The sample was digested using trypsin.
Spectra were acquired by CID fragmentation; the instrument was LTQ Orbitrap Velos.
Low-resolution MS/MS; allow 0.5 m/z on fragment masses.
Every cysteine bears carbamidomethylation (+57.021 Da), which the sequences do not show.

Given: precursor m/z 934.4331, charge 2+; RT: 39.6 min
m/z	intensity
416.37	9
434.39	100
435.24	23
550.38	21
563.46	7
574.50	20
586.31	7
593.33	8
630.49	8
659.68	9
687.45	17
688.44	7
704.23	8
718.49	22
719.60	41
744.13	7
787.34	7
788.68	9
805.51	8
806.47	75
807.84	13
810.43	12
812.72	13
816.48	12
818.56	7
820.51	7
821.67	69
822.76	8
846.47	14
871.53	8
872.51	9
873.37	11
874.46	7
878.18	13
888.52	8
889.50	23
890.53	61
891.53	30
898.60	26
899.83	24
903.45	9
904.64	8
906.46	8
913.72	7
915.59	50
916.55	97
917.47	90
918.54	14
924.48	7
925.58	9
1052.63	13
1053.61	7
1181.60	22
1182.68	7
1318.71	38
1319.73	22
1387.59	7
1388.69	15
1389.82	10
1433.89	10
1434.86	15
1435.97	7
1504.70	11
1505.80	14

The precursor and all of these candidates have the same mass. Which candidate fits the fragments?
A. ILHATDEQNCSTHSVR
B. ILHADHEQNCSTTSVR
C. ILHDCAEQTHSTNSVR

Answer: B
Number of matched b and y ions: 7 for A, 16 for B and 4 for C.

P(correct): 99%
Fragment annotation: 563.46 (y5); 810.43 (y7); 924.48 (y8); 1052.63 (y9); 1181.60 (y10); 1318.71 (y11); 1504.70 (y13); 821.67 (y14^2); 878.18 (y15^2); 550.38 (b5); 687.45 (b6); 816.48 (b7); 906.46 (y8-H2O); 744.13 (y13-H2O^2); 1388.69 (b12-H2O); 916.55 (a8); 925.58 (parent-H2O^2); 688.44 (b6 13C); 1053.61 (y9 13C); 1182.68 (y10 13C); 1319.73 (y11 13C); 1389.82 (b12-H2O 13C)